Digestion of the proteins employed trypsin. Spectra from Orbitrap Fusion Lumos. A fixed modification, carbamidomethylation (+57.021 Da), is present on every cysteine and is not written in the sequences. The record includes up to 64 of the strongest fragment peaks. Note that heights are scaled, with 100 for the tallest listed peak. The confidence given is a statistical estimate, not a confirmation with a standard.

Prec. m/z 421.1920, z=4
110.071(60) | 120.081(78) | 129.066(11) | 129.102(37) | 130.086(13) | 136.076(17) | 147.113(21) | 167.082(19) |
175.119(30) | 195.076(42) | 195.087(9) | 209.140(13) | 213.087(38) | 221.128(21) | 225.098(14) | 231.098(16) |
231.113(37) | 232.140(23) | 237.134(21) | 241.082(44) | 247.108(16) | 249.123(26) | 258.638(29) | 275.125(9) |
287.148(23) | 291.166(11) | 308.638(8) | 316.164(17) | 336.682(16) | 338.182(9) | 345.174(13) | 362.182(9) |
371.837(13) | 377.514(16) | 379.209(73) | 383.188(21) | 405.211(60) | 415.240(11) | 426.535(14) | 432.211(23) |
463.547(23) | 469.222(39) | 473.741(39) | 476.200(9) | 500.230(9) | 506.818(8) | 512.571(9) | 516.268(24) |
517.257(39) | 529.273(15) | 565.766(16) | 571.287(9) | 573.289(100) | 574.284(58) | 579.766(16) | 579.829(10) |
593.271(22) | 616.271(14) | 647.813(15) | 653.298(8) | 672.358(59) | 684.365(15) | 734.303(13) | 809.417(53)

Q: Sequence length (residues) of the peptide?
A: A total of 14 residues.

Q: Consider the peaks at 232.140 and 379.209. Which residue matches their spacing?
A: A gap of 147.069 fits phenylalanine (F), residue mass 147.068.

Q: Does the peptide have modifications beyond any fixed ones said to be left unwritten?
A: No, none to report.

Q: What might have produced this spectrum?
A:
* EEEFNSHHVGHFGR (0.99)

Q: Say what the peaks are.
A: y5 at 573.289, imm(F) at 120.081, y3 at 379.209, imm(H) at 110.071, y7²⁺ at 405.211, y6 at 672.358, y10²⁺ at 574.284, y7 at 809.417, b2-H2O at 241.082, y9²⁺ at 517.257, y8²⁺ at 473.741, y1 at 175.119, y4²⁺ at 258.638, y4 at 516.268, y11³⁺ at 432.211, y2 at 232.140, y5²⁺ at 287.148, HV internal at 237.134, y10³⁺ at 383.188, y8³⁺ at 316.164, a2 at 231.098, y6²⁺ at 336.682, y10-NH3²⁺ at 565.766, y11²⁺ at 647.813, SH internal at 225.098, HV-CO internal at 209.140, y9³⁺ at 345.174, HH internal at 275.125, y3-NH3 at 362.182, NSHH internal at 476.200, GH internal at 195.087

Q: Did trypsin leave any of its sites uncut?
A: None were missed.

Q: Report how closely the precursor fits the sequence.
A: Since the calculated m/z is 421.1921, the error works out to -0.3 ppm.

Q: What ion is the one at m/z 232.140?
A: Peak m/z 232.140 -> y2: the last 2 residues (GR), charge 1+.

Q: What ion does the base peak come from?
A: Assignment for m/z 573.289: y5, i.e. the last 5 residues (GHFGR), charge 1+.